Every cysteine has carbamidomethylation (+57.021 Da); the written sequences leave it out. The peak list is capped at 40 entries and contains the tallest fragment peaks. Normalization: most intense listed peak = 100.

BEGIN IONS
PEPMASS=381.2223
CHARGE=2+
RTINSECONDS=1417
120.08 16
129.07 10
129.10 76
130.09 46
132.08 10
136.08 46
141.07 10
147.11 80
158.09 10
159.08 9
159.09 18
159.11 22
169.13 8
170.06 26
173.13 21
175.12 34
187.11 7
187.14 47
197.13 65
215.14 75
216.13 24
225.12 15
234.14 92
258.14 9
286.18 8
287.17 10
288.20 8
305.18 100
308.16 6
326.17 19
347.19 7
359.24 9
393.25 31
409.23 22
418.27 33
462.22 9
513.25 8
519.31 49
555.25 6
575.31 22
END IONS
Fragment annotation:
| m/z | ion |
|---|---|
| 147.11 | y1 |
| 234.14 | y2 |
| 305.18 | y3 |
| 418.27 | y4 |
| 519.31 | y5 |
| 129.10 | y1-H2O |
| 130.09 | y1-NH3 |
| 216.13 | y2-H2O |
| 287.17 | y3-H2O |
| 225.12 | b2-H2O |
| 326.17 | b3-H2O |
| 215.14 | a2 |
| 141.07 | internal AS-H2O |
| 159.08 | internal AS |
| 286.18 | internal TLA |
Plausible peptides: {"ELTLASK": 0.50, "EITIASK": 0.50}

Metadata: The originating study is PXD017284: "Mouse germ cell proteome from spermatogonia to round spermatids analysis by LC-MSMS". The sample originates from Mus musculus. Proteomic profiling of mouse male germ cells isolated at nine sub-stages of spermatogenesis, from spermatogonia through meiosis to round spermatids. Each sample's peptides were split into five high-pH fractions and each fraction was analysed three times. Sample details: material: male germ cells; time: round spermatids; fraction: fraction 1. The peptides result from digestion with trypsin. Mass spectrometer: Q Exactive HF. Fragmentation method: HCD.